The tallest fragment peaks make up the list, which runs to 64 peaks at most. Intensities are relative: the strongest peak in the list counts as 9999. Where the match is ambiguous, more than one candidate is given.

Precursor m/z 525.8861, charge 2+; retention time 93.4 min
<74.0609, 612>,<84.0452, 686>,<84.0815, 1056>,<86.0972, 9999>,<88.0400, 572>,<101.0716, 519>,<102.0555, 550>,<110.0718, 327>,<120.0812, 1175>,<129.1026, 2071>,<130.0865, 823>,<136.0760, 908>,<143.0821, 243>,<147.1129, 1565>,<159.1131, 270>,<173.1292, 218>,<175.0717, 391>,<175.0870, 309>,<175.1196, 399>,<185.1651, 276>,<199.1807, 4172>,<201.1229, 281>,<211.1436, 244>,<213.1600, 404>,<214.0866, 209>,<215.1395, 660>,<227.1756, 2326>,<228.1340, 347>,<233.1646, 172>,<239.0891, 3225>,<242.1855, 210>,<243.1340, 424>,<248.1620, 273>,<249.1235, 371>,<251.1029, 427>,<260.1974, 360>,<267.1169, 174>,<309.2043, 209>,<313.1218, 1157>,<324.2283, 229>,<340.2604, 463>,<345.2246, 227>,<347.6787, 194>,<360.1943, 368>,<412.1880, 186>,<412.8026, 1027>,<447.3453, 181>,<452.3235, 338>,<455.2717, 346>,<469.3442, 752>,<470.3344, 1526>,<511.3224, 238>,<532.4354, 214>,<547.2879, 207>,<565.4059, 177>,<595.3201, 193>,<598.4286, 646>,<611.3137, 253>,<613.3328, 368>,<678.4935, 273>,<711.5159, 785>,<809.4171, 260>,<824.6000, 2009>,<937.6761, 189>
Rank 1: IILLKPIIK (confidence 99%)
Mods: none; Elemental formula: C53H99N11O10; Monoisotopic mass: 1049.7576 Da; Error: +0.0 ppm; Backbone bonds with an ion: 8 of 8; Precursor neutral mass: 1049.758 Da; Residues whose order the peaks leave open: none
Annotation:
86.0972  immonium L/I
199.1807  a2
227.1756  b2
129.1026  y1-H2O
824.6000  y7
147.1129  y1
470.3344  y4
84.0815  immonium K-NH3
412.8026  y7 2+
130.0865  y1-NH3
711.5159  y6
469.3442  y8 2+
598.4286  y5
340.2604  b3
260.1974  y2
452.3235  y4-H2O
678.4935  b6
211.1436  int PI
324.2283  int PII
242.1855  y2-H2O
937.6761  y8

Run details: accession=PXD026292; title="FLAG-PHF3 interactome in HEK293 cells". Source organism: Homo sapiens. Recorded for this sample: strain: HEK293T; material: cells (anti-FLAG immunoprecipitate); treatment: empty vector control; time: 48 h after transfection; extract: glycine eluate, trypsin digest. Digestion: trypsin. Setup: Q Exactive, HCD.